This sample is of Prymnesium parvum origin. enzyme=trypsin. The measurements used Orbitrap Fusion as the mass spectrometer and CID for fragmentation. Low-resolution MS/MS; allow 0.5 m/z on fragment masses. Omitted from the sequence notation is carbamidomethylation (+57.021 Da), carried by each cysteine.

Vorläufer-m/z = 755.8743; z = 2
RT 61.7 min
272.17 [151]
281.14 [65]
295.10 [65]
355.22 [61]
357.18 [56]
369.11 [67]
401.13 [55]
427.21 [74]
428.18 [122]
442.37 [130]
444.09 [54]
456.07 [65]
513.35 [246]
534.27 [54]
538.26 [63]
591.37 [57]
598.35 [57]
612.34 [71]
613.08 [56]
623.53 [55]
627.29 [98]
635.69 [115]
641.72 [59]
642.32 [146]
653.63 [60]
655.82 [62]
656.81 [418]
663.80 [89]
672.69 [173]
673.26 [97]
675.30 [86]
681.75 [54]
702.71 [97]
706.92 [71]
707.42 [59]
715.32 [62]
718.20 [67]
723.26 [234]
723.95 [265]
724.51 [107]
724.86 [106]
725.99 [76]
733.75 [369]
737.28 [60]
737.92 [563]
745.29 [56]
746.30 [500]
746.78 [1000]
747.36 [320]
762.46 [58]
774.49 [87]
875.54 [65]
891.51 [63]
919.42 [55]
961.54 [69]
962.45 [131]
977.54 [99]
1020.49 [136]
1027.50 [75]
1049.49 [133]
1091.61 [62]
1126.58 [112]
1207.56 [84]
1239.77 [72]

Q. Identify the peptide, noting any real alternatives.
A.
1. LSSSSSSTFNAGLPR	confident

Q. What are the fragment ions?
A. y2 = 272.17, b4-H2O = 357.18, y4 = 442.37, b5-H2O = 444.09, y5 = 513.35, y12++ = 612.34, y6 = 627.29, y13++ = 655.82, b8 = 737.28, p-H2O++ = 746.78, y7 = 774.49, y8 = 875.54, y9 = 962.45, y10 = 1049.49, b12 = 1126.58, b13 = 1239.77